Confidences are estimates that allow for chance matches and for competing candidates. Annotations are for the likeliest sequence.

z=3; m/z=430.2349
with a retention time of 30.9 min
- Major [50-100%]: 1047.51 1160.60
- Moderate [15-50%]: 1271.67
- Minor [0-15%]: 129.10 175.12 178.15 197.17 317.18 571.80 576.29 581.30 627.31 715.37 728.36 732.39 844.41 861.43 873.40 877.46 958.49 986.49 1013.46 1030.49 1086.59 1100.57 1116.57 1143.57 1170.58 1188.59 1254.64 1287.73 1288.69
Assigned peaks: y1 175.12 | y8-H2O²⁺ 571.80 | y4 576.29 | y5-NH3 715.37 | y5 732.39 | y6-NH3 844.41 | y6 861.43 | y7-NH3 1030.49 | y7 1047.51 | y8-NH3 1143.57 | y8 1160.60 | prec 1288.69
Proposed sequence: KLWERYTHR 99%
Molecular formula: C59H89N19O14
Bonds covered: 6 of 8
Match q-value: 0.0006
Organism: Homo sapiens
Neutral mass: 1287.683 Da

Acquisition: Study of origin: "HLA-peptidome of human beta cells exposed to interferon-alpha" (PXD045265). Sample organism: Homo sapiens. Conditions of this sample: strain: ECN90 beta-cell line; material: pancreatic beta cells; treatment: interferon-alpha; fraction: odd HPLC fractions pool. Protease: none. Which instrument? Q Exactive HF.